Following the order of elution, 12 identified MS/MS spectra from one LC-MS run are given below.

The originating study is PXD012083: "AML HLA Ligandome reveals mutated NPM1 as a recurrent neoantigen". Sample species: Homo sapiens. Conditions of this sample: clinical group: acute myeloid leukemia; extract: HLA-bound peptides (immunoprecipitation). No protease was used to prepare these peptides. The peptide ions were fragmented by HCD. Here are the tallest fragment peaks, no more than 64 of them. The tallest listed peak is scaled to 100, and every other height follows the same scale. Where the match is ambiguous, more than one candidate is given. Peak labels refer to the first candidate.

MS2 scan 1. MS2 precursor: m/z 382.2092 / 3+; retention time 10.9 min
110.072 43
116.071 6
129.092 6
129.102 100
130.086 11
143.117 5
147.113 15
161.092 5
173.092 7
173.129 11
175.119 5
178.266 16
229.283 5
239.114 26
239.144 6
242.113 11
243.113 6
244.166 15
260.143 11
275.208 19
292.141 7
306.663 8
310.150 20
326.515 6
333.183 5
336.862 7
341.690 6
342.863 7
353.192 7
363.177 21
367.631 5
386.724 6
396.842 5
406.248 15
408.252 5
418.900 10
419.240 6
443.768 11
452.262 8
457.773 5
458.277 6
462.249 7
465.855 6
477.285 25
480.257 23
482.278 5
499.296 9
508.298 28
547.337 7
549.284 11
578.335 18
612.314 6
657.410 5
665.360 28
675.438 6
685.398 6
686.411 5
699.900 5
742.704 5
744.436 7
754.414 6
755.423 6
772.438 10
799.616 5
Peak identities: 147.113 -> y1 | 275.208 -> y2 | 406.248 -> y3 | 477.285 -> y4 | 239.144 -> y4 2+ | 578.335 -> y5 | 665.360 -> y6 | 333.183 -> y6 2+ | 239.114 -> b2 | 310.150 -> b3 | 480.257 -> b5 | 129.102 -> y1-H2O | 130.086 -> y1-NH3 | 292.141 -> b3-H2O | 363.177 -> b4-H2O | 462.249 -> b5-H2O | 549.284 -> b6-H2O | 452.262 -> a5 | 173.092 -> TA internal | 260.143 -> MK internal | 110.072 -> imm H
Possible identities:
  HTAAVSTAMKK (0.99)
Intensity explained: 57%; Protein match: Adenine DNA glycosylase (MUTYH, Q9UIF7); Position in protein: 479-489

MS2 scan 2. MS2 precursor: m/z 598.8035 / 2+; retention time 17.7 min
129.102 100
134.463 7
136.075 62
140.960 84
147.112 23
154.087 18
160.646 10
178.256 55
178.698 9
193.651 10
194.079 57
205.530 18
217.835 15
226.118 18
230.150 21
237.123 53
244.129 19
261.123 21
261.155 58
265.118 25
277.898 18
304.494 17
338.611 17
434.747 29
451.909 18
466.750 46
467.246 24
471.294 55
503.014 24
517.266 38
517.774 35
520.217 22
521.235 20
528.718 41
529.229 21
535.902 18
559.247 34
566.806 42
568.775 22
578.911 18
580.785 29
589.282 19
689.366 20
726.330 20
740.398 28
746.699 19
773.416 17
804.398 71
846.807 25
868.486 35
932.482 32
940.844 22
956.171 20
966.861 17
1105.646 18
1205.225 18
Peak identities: 147.112 -> y1 | 261.155 -> y2 | 471.294 -> y4 | 689.366 -> y6 | 804.398 -> y7 | 932.482 -> y8 | 466.750 -> y8 2+ | 517.266 -> y9 2+ | 265.118 -> b2 | 129.102 -> y1-H2O | 244.129 -> y2-NH3 | 740.398 -> y7-CH4SO | 868.486 -> y8-CH4SO | 434.747 -> y8-CH4SO 2+ | 237.123 -> a2 | 566.806 -> p-CH4SO 2+ | 136.075 -> imm Y
Possible identities:
  YTKDAM[+15.9949]PINK (0.99)
Intensity explained: 45%; Protein match: ATP-dependent zinc metalloprotease YME1L1 (YME1L1, Q96TA2); Position in protein: 609-618

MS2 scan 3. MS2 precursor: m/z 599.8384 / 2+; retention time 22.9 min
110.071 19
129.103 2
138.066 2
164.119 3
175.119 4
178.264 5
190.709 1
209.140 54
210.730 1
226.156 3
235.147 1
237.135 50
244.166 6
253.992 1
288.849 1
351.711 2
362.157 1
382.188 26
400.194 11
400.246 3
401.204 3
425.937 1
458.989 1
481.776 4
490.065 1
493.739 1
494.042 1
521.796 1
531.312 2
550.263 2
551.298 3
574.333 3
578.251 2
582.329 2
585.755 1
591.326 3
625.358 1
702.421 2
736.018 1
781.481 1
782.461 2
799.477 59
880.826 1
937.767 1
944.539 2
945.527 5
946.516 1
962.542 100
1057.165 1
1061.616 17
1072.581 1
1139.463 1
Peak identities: 175.119 -> y1 | 574.333 -> y5 | 702.421 -> y6 | 351.711 -> y6 2+ | 799.477 -> y7 | 400.246 -> y7 2+ | 962.542 -> y8 | 481.776 -> y8 2+ | 1061.616 -> y9 | 531.312 -> y9 2+ | 237.135 -> b2 | 400.194 -> b3 | 625.358 -> b5 | 781.481 -> y7-H2O | 782.461 -> y7-NH3 | 944.539 -> y8-H2O | 945.527 -> y8-NH3 | 382.188 -> b3-H2O | 209.140 -> a2 | 591.326 -> p-NH3 2+ | 226.156 -> PK internal | 110.071 -> imm H
Possible identities:
  HVYPKNSVVR (0.99)
Intensity explained: 87%; Protein match: Acyl-coenzyme A diphosphatase NUDT19 (NUDT19, A8MXV4); Position in protein: 362-371

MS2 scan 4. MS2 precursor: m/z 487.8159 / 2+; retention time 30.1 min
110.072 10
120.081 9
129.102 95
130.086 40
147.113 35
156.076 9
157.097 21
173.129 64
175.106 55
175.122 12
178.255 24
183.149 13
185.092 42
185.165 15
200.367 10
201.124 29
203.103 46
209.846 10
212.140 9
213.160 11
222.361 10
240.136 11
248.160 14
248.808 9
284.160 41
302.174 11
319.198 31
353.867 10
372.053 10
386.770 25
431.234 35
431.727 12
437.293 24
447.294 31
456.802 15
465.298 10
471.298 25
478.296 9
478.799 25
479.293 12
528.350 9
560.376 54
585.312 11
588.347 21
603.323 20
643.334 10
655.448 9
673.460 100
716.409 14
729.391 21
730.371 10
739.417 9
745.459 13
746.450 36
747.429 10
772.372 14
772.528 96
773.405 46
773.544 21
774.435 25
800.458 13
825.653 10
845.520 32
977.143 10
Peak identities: 147.113 -> y1 | 319.198 -> y3 | 447.294 -> y4 | 560.376 -> y5 | 673.460 -> y6 | 772.528 -> y7 | 386.770 -> y7 2+ | 437.293 -> y8 2+ | 203.103 -> b2 | 302.174 -> b3 | 129.102 -> y1-H2O | 130.086 -> y1-NH3 | 201.124 -> y2-NH3 | 655.448 -> y6-H2O | 185.092 -> b2-H2O | 284.160 -> b3-H2O | 175.106 -> a2 | 185.165 -> VL-CO internal | 213.160 -> VL internal
Possible identities:
  TTVLIKTAK (0.99)
Intensity explained: 51%; Protein match: WD repeat-containing protein 76 (WDR76, Q9H967); Position in protein: 40-48

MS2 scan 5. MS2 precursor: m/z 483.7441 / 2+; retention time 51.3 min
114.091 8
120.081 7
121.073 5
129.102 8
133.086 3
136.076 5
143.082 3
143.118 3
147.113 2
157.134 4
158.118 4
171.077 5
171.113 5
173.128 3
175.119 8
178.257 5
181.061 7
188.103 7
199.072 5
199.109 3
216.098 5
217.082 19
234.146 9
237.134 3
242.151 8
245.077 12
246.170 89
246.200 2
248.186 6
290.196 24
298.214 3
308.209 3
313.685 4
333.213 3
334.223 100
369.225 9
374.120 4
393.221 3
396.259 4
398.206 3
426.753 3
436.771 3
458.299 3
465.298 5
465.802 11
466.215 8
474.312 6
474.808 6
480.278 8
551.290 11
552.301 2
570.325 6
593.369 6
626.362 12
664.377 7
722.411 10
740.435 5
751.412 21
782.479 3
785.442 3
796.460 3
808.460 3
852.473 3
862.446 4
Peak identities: 147.113 -> y1 | 234.146 -> y2 | 333.213 -> y3 | 480.278 -> y4 | 593.369 -> y5 | 722.411 -> y6 | 245.077 -> b2 | 374.120 -> b3 | 129.102 -> y1-H2O | 217.082 -> a2 | 120.081 -> imm F
Possible identities:
  DEEIFVSK (0.90)
Intensity explained: 16%; Protein match: Claspin (CLSPN, Q9HAW4); Position in protein: 47-54

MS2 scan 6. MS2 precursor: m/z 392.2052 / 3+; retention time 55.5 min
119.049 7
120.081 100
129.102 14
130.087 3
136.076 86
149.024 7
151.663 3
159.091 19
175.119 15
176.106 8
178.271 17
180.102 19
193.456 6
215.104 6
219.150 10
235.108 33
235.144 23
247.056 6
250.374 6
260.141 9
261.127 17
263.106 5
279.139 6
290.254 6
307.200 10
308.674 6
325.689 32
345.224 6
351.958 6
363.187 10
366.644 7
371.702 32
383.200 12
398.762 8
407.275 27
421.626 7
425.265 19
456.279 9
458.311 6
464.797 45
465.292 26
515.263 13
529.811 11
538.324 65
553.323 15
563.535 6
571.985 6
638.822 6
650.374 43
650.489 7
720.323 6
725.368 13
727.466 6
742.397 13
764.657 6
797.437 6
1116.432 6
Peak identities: 175.119 -> y1 | 425.265 -> y3 | 553.323 -> y4 | 650.374 -> y5 | 325.689 -> y5 2+ | 797.437 -> y6 | 235.144 -> a2 | 120.081 -> imm F | 136.076 -> imm Y
Possible identities:
  YVDFPQHLR (0.99)
Intensity explained: 37%; Protein match: Signal transducer and activator of transcription 6 (STAT6, P42226); Position in protein: 19-27

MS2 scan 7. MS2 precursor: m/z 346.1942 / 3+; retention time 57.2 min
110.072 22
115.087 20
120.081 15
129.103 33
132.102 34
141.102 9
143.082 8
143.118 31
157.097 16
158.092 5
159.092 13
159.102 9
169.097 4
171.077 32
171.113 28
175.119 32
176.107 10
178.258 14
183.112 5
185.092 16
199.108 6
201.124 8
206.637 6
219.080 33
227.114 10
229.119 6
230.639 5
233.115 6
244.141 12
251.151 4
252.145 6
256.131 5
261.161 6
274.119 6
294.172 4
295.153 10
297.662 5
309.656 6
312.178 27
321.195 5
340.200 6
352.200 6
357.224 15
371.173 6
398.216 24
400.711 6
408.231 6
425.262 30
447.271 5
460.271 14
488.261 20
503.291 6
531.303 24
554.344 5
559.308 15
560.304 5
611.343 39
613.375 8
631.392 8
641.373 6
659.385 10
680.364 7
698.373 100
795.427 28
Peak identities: 175.119 -> y1 | 312.178 -> y2 | 425.262 -> y3 | 611.343 -> y4 | 698.373 -> y5 | 795.427 -> y6 | 398.216 -> y6 2+ | 171.113 -> b2 | 158.092 -> y1-NH3 | 295.153 -> y2-NH3 | 297.662 -> y4-NH3 2+ | 680.364 -> y5-H2O | 321.195 -> b4-H2O | 143.118 -> a2 | 115.087 -> AA-CO internal | 141.102 -> AP-CO internal | 143.082 -> AA internal | 157.097 -> PS-CO internal | 169.097 -> AP internal | 185.092 -> PS internal | 251.151 -> LH internal | 256.131 -> APS internal | 274.119 -> SW internal | 371.173 -> PSW internal | 110.072 -> imm H | 159.092 -> imm W
Possible identities:
  VAAPSWLHR (0.99)
Intensity explained: 54%; Protein match: Vigilin (HDLBP, Q00341); Position in protein: 369-377

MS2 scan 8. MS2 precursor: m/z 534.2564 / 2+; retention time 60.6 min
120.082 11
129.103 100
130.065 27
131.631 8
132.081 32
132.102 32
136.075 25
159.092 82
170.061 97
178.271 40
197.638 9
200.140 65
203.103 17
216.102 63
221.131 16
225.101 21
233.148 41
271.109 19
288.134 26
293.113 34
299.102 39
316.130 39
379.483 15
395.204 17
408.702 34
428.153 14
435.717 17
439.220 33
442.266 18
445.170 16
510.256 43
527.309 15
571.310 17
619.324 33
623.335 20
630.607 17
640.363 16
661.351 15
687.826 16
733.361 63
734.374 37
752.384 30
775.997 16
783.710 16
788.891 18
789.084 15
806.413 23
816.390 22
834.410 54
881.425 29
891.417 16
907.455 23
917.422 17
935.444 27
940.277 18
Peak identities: 439.220 -> y3 | 510.256 -> y4 | 623.335 -> y5 | 752.384 -> y6 | 881.425 -> y7 | 316.130 -> b2 | 445.170 -> b3 | 293.113 -> y2-H2O | 734.374 -> y6-H2O | 288.134 -> a2 | 442.266 -> EIAK internal | 136.075 -> imm Y | 159.092 -> imm W
Possible identities:
  WEEIAKEY (0.90)
  WEELEKFS (0.10)
Intensity explained: 27%; Protein match: 2-methoxy-6-polyprenyl-1,4-benzoquinol methylase, mitochondrial (COQ5, Q5HYK3); Position in protein: 148-155

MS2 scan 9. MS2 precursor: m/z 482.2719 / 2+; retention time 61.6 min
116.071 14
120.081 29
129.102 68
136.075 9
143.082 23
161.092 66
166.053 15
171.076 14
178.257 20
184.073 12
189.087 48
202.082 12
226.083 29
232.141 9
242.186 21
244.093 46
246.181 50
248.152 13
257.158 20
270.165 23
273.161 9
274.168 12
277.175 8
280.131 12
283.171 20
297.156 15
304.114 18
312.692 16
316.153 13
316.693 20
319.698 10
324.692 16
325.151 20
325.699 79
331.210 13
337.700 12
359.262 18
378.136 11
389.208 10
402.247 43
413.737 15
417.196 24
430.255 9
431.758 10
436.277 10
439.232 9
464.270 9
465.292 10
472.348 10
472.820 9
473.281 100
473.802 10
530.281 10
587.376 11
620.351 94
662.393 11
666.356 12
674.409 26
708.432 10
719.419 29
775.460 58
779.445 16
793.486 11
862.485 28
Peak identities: 246.181 -> y2 | 359.262 -> y3 | 472.348 -> y4 | 587.376 -> y5 | 674.409 -> y6 | 775.460 -> y7 | 862.485 -> y8 | 189.087 -> b2 | 171.076 -> b2-H2O | 161.092 -> a2 | 304.114 -> TSD internal | 316.153 -> SDI internal | 417.196 -> TSDI internal
Possible identities:
  TSTSDILKV (0.99)
Intensity explained: 26%; Protein match: Serine/arginine repetitive matrix protein 1 (SRRM1, Q8IYB3); Position in protein: 239-247

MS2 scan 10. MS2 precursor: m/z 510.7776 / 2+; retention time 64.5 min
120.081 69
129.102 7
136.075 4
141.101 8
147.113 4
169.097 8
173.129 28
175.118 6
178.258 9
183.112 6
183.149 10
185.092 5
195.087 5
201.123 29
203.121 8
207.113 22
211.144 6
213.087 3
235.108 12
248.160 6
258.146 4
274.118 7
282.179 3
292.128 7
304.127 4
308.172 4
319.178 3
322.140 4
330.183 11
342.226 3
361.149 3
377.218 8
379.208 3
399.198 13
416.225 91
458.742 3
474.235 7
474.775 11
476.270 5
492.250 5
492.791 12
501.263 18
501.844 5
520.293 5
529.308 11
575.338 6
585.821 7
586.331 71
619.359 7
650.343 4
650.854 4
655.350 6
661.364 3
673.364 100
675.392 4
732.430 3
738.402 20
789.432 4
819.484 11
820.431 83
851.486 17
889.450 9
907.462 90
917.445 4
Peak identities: 175.118 -> y1 | 416.225 -> y4 | 529.308 -> y5 | 586.331 -> y6 | 673.364 -> y7 | 820.431 -> y8 | 907.462 -> y9 | 201.123 -> b2 | 492.250 -> b5 | 399.198 -> y4-NH3 | 655.350 -> y7-H2O | 889.450 -> y9-H2O | 183.112 -> b2-H2O | 330.183 -> b3-H2O | 474.235 -> b5-H2O | 173.129 -> a2 | 183.149 -> LP-CO internal | 185.092 -> PS internal | 207.113 -> SF-CO internal | 211.144 -> LP internal | 235.108 -> SF internal | 258.146 -> SGL internal | 274.118 -> FSG-H2O internal | 292.128 -> FSG internal | 304.127 -> SFS-H2O internal | 322.140 -> SFS internal | 120.081 -> imm F
Possible identities:
  ISFSGLPSGR (0.99)
Intensity explained: 75%; Protein match: mRNA decay activator protein ZFP36 (ZFP36, P26651); Position in protein: 185-194

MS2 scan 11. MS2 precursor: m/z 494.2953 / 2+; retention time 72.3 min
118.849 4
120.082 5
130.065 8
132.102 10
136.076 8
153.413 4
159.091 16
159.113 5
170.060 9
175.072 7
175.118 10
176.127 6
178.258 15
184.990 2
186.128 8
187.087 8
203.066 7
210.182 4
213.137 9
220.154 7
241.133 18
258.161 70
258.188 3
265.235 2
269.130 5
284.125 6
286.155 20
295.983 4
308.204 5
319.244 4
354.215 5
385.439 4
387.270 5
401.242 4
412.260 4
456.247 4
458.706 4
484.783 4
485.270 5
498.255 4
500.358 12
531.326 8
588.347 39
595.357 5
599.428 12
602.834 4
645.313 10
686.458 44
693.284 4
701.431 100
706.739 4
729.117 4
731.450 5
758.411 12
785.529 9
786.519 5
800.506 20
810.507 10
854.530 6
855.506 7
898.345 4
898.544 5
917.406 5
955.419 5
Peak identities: 175.118 -> y1 | 387.270 -> y3 | 500.358 -> y4 | 599.428 -> y5 | 686.458 -> y6 | 785.529 -> y7 | 203.066 -> b2 | 854.530 -> y8-H2O | 284.125 -> b3-H2O | 175.072 -> a2
Possible identities:
  DSVSVLVLR (0.99)
Intensity explained: 17%; Protein match: Kinetochore-associated protein 1 (KNTC1, P50748); Position in protein: 381-389

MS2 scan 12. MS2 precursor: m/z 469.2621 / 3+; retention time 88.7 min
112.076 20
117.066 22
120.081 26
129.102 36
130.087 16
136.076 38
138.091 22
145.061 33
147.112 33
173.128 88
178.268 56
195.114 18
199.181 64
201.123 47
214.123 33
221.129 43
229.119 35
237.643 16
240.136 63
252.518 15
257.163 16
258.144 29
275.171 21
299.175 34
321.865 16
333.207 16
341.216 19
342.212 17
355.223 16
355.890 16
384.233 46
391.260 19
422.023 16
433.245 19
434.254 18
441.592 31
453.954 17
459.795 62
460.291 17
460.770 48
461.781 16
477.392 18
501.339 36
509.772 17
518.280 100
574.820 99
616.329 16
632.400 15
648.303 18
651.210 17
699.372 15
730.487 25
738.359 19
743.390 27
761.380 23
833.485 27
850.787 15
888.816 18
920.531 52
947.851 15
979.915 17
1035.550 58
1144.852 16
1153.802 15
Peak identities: 147.112 -> y1 | 275.171 -> y2 | 138.091 -> y2 2+ | 501.339 -> y4 | 730.487 -> y6 | 833.485 -> y7 | 920.531 -> y8 | 460.770 -> y8 2+ | 1035.550 -> y9 | 518.280 -> y9 2+ | 574.820 -> y10 2+ | 145.061 -> b2 | 258.144 -> b3 | 509.772 -> b10 2+ | 129.102 -> y1-H2O | 130.087 -> y1-NH3 | 257.163 -> y2-H2O | 240.136 -> b3-H2O | 117.066 -> a2
Possible identities:
  GSLLDSCTKLLQK (0.99)
Intensity explained: 39%; Protein match: T-complex protein 1 subunit delta (CCT4, P50991); Position in protein: 114-126